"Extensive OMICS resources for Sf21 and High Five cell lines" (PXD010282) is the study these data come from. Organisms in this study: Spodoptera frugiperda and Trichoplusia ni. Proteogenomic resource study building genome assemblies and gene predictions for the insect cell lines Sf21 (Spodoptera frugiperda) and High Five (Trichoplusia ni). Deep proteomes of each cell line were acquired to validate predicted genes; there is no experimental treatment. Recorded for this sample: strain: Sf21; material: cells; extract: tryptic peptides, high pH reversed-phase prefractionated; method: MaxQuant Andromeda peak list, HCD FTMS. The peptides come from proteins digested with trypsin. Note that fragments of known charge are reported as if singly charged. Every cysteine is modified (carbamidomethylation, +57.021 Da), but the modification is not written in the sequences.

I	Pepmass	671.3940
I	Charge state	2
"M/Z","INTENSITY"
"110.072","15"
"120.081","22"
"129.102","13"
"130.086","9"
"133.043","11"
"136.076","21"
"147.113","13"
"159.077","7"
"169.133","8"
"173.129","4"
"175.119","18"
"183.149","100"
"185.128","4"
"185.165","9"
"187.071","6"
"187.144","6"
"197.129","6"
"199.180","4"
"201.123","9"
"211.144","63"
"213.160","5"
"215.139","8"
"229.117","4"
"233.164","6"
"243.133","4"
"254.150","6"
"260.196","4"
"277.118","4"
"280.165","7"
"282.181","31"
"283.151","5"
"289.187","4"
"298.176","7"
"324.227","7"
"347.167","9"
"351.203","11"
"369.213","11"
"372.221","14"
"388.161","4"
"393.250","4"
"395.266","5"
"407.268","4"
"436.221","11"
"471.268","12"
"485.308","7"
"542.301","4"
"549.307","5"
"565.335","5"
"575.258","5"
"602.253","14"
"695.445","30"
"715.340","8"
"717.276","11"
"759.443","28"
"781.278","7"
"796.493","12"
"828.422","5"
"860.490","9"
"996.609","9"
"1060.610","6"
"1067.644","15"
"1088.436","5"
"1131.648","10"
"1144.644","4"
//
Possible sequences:
  PLASLTPLIM[+15.9949]AAK: 0.99
Modified residues: oxidation on M10 | Formula: C61H108N14O17S | Monoisotopic mass: 1340.7738 Da | Error: -0.2 ppm | Share of listed intensity explained: 64% | Cleavages seen: 9 of 12 | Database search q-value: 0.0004 | Neutral mass: 1340.773 Da | Order not fixed by the main ion series: P1-L2, P7-L8
Ion assignments:
- 183.149: a2
- 211.144: b2
- 282.181: b3
- 695.445: y7-CH4SO
- 759.443: y7
- 1067.644: y11-CH4SO
- 372.221: y4-CH4SO
- 129.102: y1-H2O
- 147.113: y1
- 796.493: y8-CH4SO
- 351.203: b4-H2O
- 436.221: y4
- 369.213: b4
- 1131.648: y11
- 860.490: y8
- 996.609: y10-CH4SO
- 201.123: y2-NH3
- 130.086: y1-NH3
- 215.139: int(LT)
- 159.077: int(AS)
- 324.227: int(PLI)
- 485.308: y5-CH4SO
- 197.129: int(LT-H2O)
- 1060.610: y10
- 187.144: int(LT-CO)
- 549.307: y5
- 565.335: b6-H2O
- 289.187: y3
- 542.301: int(PLIM[+15.9949]A)
- 185.128: int(LA)